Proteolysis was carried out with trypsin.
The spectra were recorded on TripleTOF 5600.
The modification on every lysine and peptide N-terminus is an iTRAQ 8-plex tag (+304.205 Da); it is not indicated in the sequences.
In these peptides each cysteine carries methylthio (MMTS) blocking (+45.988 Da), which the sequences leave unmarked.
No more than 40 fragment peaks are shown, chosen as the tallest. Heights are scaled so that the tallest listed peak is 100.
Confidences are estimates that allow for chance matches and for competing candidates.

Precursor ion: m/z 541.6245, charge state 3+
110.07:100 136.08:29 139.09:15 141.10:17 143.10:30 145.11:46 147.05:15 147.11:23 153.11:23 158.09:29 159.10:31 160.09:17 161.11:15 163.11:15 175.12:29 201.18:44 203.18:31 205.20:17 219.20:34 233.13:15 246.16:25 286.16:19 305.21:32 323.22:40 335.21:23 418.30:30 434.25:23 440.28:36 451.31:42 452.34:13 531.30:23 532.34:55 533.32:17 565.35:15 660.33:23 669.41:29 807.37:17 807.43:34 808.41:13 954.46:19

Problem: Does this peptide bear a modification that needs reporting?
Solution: No.

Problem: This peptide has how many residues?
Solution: The peptide is 11 residues long.

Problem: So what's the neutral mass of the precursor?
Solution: Result 1621.852 Da; calc: (m/z − 1.00728) × 3.

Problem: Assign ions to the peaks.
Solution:
175.12,y1 +R
246.16,y2 +A
531.30,y5 +GVE
660.33,y6 +E
954.46,y8 +FF
418.30,b1 +L
532.34,b2 +N
669.41,b3 +H
335.21,b3 2+
158.09,y1-NH3
110.07,immonium H

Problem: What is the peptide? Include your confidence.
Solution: LNHFFEGVEAR (99%)

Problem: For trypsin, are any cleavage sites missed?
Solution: Missed cleavages: none.

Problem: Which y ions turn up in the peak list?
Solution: y1, y2, y5, y6 and y8.